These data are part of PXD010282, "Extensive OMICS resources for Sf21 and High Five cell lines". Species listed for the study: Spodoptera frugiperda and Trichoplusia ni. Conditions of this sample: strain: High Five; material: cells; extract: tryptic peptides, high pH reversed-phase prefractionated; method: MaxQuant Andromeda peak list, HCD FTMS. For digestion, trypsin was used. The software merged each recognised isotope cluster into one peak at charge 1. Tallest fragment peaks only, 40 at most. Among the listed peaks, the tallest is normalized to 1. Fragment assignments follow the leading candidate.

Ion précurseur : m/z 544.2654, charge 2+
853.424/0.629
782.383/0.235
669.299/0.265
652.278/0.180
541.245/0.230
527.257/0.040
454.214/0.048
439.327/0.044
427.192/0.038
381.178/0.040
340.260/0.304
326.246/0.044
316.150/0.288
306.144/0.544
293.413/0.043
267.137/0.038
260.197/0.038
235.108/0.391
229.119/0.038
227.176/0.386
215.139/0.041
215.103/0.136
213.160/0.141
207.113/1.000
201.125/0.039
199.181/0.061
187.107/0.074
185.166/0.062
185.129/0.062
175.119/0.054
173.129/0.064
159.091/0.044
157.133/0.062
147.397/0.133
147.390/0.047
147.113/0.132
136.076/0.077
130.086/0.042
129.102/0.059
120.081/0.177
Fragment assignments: 120.081 is imm. F, 129.102 is y1-H2O, 130.086 is y1-NH3, 147.113 is y1, 157.133 is AI-CO internal, 185.129 is AI internal, 207.113 is a2, 235.108 is b2, 306.144 is b3, 454.214 is y3, 541.245 is y4, 652.278 is y5-NH3, 669.299 is y5, 782.383 is y6, 853.424 is y7
Suggested sequence: SFAIQSFC[Carbamidomethyl]K (very high, 99%)
Theoretical neutral mass: 1086.5168 Da
Share of listed intensity explained: 64%
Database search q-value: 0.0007
Order taken from the database: S1-F2, F7-C8